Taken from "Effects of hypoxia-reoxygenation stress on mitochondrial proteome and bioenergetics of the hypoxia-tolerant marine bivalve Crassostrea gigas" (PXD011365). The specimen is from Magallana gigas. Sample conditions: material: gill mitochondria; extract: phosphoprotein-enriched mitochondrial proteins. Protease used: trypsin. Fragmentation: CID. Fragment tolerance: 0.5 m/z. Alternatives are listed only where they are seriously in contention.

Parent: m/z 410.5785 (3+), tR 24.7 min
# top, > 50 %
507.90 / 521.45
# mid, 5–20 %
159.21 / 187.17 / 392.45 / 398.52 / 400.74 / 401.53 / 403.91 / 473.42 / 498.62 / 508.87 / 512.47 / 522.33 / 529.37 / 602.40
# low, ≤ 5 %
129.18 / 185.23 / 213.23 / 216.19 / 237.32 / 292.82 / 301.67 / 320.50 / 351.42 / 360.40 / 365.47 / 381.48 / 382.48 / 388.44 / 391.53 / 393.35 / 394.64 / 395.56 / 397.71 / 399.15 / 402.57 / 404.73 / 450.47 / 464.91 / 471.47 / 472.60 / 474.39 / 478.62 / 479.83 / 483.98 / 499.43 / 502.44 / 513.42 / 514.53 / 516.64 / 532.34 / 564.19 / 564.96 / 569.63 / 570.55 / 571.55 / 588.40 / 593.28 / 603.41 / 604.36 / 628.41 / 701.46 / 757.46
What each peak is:
y3 +GRK: 360.40
y4 +I: 473.42
y5 +E: 602.40
y6^2 +V: 351.42
y7^2 +V: 400.74
y8^2 +V: 450.47
y9^2 +D: 507.90
b2 +SK: 216.19
b5 +DVV: 529.37
b7 +VE: 757.46
y4 iso1: 474.39
Interpretation: SKDVVVEIGRK
Confidence in the match: almost certain
Precursor error: -0.2 ppm
Share of listed intensity explained: 30%
Bond coverage: 7 of 10
Residues the ladder does not order: S1-K2, G9-K11